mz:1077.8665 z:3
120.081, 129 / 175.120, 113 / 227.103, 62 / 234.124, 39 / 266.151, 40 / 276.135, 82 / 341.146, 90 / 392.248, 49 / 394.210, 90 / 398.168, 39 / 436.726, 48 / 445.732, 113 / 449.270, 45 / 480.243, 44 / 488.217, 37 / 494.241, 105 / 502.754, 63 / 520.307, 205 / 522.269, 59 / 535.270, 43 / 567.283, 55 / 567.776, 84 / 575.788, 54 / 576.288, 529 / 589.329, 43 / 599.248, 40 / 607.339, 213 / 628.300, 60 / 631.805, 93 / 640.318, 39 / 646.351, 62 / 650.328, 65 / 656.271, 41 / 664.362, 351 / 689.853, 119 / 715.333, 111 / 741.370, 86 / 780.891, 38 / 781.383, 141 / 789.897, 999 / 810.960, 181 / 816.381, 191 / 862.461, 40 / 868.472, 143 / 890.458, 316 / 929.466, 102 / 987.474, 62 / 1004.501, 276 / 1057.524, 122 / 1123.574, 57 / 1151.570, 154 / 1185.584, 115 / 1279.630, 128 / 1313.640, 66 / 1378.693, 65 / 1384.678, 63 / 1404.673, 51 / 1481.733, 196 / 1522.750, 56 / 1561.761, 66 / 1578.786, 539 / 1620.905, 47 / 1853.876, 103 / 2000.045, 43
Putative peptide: [+304.2071]-SGASGPENFQVGSMPPAQQQITSGQMHR
Probability correct: 0.99
Competing matches: none close
Formula: C129[13C]7H216N40[15N]2O45S2
Matched intensity: 75%
Bonds covered: 22 of 27
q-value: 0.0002
Protein match: Talin-1 (Tln1, P26039)
Position in protein: 455-482
Ion assignments: 120.081 [F immonium]; 175.120 [y1]; 227.103 [internal PE]; 266.151 [internal PPA]; 276.135 [internal FQ]; 341.146 [internal PEN]; 392.248 [b1]; 394.210 [internal PPAQ]; 398.168 [internal GPEN]; 449.270 [b2]; 488.217 [internal PENF]; 520.307 [b3]; 522.269 [internal PPAQQ]; 589.329 [b4-H2O]; 607.339 [b4]; 628.300 [y5]; 646.351 [b5-H2O]; 650.328 [internal PPAQQQ]; 664.362 [b5]; 715.333 [y6]; 741.370 [y13^2]; 780.891 [y14-H2O^2]; 781.383 [y14-NH3^2]; 789.897 [y14^2]; 816.381 [y7]; 862.461 [a7]; 890.458 [b7]; 929.466 [y8]; 987.474 [b8-NH3]; 1004.501 [b8]; 1057.524 [y9]; 1123.574 [a9]; 1151.570 [b9]; 1185.584 [y10]; 1279.630 [b10]; 1313.640 [y11]; 1378.693 [b11]; 1384.678 [y12]; 1481.733 [y13]; 1522.750 [b13]; 1561.761 [y14-NH3]; 1578.786 [y14]; 1853.876 [y17]

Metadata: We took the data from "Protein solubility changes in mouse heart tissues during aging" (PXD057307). The sample under study is from Mus musculus. Conditions of this sample: material: heart tissue; fraction: 31. Proteolytic enzyme: trypsin. Mass spectrometer Q Exactive HF, fragmentation HCD.